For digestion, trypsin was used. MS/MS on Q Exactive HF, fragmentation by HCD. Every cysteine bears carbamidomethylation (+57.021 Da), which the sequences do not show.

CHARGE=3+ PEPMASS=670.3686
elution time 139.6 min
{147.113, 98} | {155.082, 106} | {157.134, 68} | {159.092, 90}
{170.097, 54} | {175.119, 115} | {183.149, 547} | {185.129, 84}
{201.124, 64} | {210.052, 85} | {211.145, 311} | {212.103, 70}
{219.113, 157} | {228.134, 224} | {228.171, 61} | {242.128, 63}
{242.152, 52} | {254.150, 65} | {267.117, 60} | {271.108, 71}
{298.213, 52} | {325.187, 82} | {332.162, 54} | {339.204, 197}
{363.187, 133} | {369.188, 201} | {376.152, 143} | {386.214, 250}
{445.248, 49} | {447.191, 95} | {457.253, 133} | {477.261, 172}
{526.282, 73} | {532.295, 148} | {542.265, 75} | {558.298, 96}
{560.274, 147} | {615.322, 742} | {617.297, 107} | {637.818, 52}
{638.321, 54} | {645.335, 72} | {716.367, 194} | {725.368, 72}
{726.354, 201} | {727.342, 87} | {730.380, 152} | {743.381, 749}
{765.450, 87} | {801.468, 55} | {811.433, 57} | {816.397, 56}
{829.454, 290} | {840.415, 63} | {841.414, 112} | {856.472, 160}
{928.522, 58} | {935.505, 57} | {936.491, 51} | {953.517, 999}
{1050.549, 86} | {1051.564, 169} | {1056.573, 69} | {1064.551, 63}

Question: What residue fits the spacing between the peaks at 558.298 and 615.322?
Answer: The two peaks differ by 57.024; this matches glycine (G), residue mass 57.021.

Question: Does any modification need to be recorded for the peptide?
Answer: Yes, this peptide carries oxidation on M4.

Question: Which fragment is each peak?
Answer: 175.119: y1, 386.214: y3, 457.253: y4, 558.298: y5, 615.322: y6, 743.381: y7, 856.472: y8, 953.517: y9, 477.261: y9^2, 185.129: b2, 298.213: b3, 445.248: b4, 560.274: b5, 730.380: b7, 829.454: b8, 928.522: b9, 1056.573: b10, 369.188: y3-NH3, 725.368: y7-H2O, 726.354: y7-NH3, 363.187: y7-H2O^2, 935.505: y9-H2O, 936.491: y9-NH3, 1064.551: y10-NH3, 542.265: b5-H2O, 765.450: b8-CH4SO, 811.433: b8-H2O, 157.134: a2, 183.149: int PL-CO, 211.145: int PL, 212.103: int PN, 228.134: int VQ, 242.152: int LQ, 325.187: int VQP, 332.162: int AIM[+15.9949], 339.204: int QPL, 376.152: int IM[+15.9949]D, 447.191: int AIM[+15.9949]D

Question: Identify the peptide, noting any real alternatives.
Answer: {"LAIM[+15.9949]DLGVVQPLQGTAPNR": "very high, 99%"}

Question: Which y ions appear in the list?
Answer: y1, y3, y4, y5, y6, y7, y8 and y9.

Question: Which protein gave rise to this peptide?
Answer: Asparagine synthetase [glutamine-hydrolyzing] (asns-2, Q21463, Caenorhabditis elegans), residues 55 to 73.

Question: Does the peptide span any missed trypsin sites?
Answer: No missed cleavages.

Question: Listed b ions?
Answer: b2, b3, b4, b5, b7, b8, b9 and b10.